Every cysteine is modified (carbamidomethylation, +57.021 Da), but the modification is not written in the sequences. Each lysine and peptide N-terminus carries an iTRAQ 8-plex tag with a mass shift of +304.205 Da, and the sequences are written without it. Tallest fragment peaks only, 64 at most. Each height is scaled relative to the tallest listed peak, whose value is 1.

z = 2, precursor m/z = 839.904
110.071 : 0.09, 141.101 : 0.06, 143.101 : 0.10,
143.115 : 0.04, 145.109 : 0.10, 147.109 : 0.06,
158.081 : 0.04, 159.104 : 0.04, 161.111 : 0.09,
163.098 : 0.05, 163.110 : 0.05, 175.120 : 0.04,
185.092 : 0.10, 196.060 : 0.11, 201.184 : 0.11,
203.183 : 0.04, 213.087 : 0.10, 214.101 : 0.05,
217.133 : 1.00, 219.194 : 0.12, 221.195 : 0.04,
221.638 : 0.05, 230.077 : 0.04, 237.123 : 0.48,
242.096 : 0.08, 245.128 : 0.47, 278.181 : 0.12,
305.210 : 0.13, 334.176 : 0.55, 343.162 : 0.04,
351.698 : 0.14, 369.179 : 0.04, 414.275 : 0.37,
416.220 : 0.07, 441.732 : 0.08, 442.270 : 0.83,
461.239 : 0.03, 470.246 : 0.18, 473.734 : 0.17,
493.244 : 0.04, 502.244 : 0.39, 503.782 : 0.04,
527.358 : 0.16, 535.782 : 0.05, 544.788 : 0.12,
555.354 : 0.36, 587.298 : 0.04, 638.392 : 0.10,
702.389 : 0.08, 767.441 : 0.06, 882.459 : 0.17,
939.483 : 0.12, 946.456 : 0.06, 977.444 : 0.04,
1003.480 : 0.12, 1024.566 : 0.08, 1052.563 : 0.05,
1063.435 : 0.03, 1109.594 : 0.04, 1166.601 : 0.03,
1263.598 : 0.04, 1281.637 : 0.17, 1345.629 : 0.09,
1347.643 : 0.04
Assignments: 237.123 y2, 334.176 y3, 442.270 b1, 555.354 b2, 702.389 b3, 946.456 b5, 1003.480 b6, 502.244 b6(2+), 587.298 b8(2+), 1345.629 b10, 638.392 b3-CH4SO, 882.459 b5-CH4SO, 939.483 b6-CH4SO, 1052.563 b7-CH4SO, 1109.594 b8-CH4SO, 1166.601 b9-CH4SO, 1281.637 b10-CH4SO, 414.275 a1, 527.358 a2, 185.092 int DP-CO, 213.087 int DP, 217.133 int PF-CO, 230.077 int GGD, 245.128 int PF, 343.162 int DGLG, 110.071 imm. H, 305.210 intact tag
Candidates, best first:
#1 HLM[Oxidation]EDGLGGDPFA (confidence 0.99)
Mods: oxidation on M3
Chemical formula: C66[13C]7H111N18[15N]O24S
Matched intensity: 70%
Backbone bonds with an ion: 8 of 12
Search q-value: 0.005
Protein: Iron starvation induced protein (ISIP1, B7GA90)
Protein positions: 310-322
Taxon: Phaeodactylum tricornutum
Observed mass: 1677.793 Da
Cleavage: one end was not made by the enzyme

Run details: Source organism: Phaeodactylum tricornutum. Recorded for this sample: material: cells. Cleaved with trypsin. Analysis was carried out on LTQ Orbitrap Velos.